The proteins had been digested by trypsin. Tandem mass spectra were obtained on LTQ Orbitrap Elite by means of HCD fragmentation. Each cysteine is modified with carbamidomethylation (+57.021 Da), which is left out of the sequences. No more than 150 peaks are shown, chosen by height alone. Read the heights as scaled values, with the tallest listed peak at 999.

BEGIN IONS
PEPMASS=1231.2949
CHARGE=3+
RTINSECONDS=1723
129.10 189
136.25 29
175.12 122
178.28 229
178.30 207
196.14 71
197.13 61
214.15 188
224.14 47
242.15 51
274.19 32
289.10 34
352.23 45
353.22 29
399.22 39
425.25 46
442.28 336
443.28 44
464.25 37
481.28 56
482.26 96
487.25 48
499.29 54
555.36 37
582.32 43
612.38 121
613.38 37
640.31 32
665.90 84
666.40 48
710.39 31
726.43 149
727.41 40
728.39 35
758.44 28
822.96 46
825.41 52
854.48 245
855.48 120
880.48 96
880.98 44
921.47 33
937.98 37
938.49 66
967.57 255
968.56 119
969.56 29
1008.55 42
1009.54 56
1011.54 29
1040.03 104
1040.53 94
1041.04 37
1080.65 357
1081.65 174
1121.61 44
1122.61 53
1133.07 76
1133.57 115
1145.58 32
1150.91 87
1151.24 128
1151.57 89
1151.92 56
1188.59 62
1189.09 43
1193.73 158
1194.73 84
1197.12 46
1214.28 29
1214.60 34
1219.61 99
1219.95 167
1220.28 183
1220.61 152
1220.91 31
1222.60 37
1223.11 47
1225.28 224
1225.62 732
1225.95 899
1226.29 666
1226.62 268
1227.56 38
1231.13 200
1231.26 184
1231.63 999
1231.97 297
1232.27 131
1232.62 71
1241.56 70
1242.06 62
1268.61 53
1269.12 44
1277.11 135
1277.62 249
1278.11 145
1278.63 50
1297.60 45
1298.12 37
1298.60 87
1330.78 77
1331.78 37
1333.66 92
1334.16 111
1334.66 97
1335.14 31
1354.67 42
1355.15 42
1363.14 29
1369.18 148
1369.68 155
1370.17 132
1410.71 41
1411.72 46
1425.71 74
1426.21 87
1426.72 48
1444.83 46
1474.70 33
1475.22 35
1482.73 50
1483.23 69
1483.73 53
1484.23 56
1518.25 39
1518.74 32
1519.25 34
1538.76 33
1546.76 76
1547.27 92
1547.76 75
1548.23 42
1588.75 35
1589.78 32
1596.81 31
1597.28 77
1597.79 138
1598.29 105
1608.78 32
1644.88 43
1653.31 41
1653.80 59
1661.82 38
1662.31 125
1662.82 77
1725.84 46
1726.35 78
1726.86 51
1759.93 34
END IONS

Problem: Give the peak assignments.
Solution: 175.12 -> y1 +R | 274.19 -> y2 +V | 442.28 -> y4 +PA | 555.36 -> y5 +L | 612.38 -> y6 +G | 726.43 -> y7 +N | 854.48 -> y8 +Q | 967.57 -> y9 +L | 1080.65 -> y10 +L | 1193.73 -> y11 +L | 1330.78 -> y12 +H | 665.90 -> y12++ | 1444.83 -> y13 +N | 758.44 -> y14++ +A | 822.96 -> y15++ +E | 1759.93 -> y16 +D | 880.48 -> y16++ | 937.98 -> y17++ +D | 1011.54 -> y18++ +F | 1040.03 -> y19++ +G | 1133.07 -> y20++ +W | 1197.12 -> y21++ +Q | 1277.11 -> y22++ +C | 1333.66 -> y23++ +I | 1369.18 -> y24++ +A | 1425.71 -> y25++ +L | 1482.73 -> y26++ +N | 1518.25 -> y27++ +A | 1546.76 -> y28++ +G | 1597.28 -> y29++ +T | 1661.82 -> y30++ +E | 1725.84 -> y31++ +K | 1150.91 -> y31+++ | 242.15 -> b2 +QI | 499.29 -> b4 +KE | 728.39 -> b7 +TGA | 1363.14 -> b24++ | 425.25 -> y4-NH3 | 1188.59 -> y21-NH3++ | 1268.61 -> y22-NH3++ | 1588.75 -> y29-NH3++ | 1653.31 -> y30-NH3++ | 224.14 -> b2-H2O | 352.23 -> b3-H2O | 353.22 -> b3-NH3 | 481.28 -> b4-H2O | 482.26 -> b4-NH3 | 582.32 -> b5-H2O | 710.39 -> b7-H2O | 825.41 -> b8-NH3 | 938.49 -> b9-NH3 | 1008.55 -> b10-H2O | 1009.54 -> b10-NH3 | 1121.61 -> b11-H2O | 1122.61 -> b11-NH3 | 1410.71 -> b13-NH3 | 1241.56 -> b22-NH3++ | 1297.60 -> b23-H2O++ | 1474.70 -> b26-H2O++ | 1475.22 -> b26-NH3++ | 214.15 -> a2 | 1225.28 -> p-H2O+++ | 1225.62 -> p-NH3+++ | 289.10 -> int CQ | 443.28 -> y4 isotope | 613.38 -> y6 isotope | 666.40 -> y12++ isotope | 855.48 -> y8 isotope | 880.98 -> y16++ isotope | 968.56 -> y9 isotope | 969.56 -> y9 2nd isotope | 1040.53 -> y19++ isotope | 1041.04 -> y19++ 2nd isotope | 1081.65 -> y10 isotope | 1133.57 -> y20++ isotope | 1151.24 -> y31+++ isotope | 1151.57 -> y31+++ 2nd isotope | 1151.92 -> y31+++ 3rd isotope | 1189.09 -> y21-NH3++ isotope | 1194.73 -> y11 isotope | 1225.95 -> p-NH3+++ isotope | 1226.29 -> p-NH3+++ 2nd isotope | 1226.62 -> p-NH3+++ 3rd isotope | 1242.06 -> b22-NH3++ isotope | 1269.12 -> y22-NH3++ isotope | 1277.62 -> y22++ isotope | 1278.11 -> y22++ 2nd isotope | 1331.78 -> y12 isotope | 1334.16 -> y23++ isotope | 1334.66 -> y23++ 2nd isotope | 1369.68 -> y24++ isotope | 1411.72 -> b13-NH3 isotope | 1426.21 -> y25++ isotope | 1426.72 -> y25++ 2nd isotope | 1483.23 -> y26++ isotope | 1483.73 -> y26++ 2nd isotope | 1484.23 -> y26++ 3rd isotope | 1547.27 -> y28++ isotope | 1597.79 -> y29++ isotope | 1598.29 -> y29++ 2nd isotope | 1653.80 -> y30-NH3++ isotope | 1662.31 -> y30++ isotope | 1662.82 -> y30++ 2nd isotope | 1726.35 -> y31++ isotope | 1726.86 -> y31++ 2nd isotope

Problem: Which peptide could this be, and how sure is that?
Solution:
  QIKETGANLAICQWGFDDEANHLLLQNGLPAVR [99%]